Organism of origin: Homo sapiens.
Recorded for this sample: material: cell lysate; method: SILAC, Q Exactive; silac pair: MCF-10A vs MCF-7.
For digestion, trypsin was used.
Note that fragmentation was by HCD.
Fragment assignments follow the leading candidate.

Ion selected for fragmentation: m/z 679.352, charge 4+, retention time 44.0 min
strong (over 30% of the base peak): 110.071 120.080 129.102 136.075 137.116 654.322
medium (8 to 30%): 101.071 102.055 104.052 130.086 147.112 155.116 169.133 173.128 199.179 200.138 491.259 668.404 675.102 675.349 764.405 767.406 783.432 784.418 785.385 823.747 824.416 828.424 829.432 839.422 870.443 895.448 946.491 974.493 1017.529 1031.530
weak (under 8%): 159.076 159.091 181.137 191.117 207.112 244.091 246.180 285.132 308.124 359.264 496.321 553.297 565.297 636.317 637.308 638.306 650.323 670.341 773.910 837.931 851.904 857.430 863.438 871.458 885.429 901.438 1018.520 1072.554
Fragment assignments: 147.112 y1; 246.180 y2; 359.264 y3; 496.321 y4; 668.404 y6; 783.432 y7; 946.491 y8; 1017.529 y9; 773.910 y13^2; 974.493 y17^2; 200.138 b2; 491.259 b5; 654.322 b6; 767.406 b7; 824.416 b8; 785.385 b14^2; 823.747 b22^3; 129.102 y1-H2O; 130.086 y1-NH3; 829.432 y14-NH3^2; 636.317 b6-H2O; 159.076 internal-GT; 244.091 internal-DQ; 308.124 internal-SGY; 101.071 Q immonium; 110.071 H immonium; 120.080 F immonium; 136.075 Y immonium; 159.091 W immonium
Peptide: KAFSGYLGTDQSKWKAYDATHLVK 99%
PTMs: none
Elemental formula: C125H188N32O36
Monoisotopic mass: 2713.3864 Da
Explained intensity: 62%
Protein's organism: Homo sapiens
Observed mass: 2713.379 Da
Order taken from the database: K1-A2, F3-G5, T9-Q11, S12-W14, A19-T20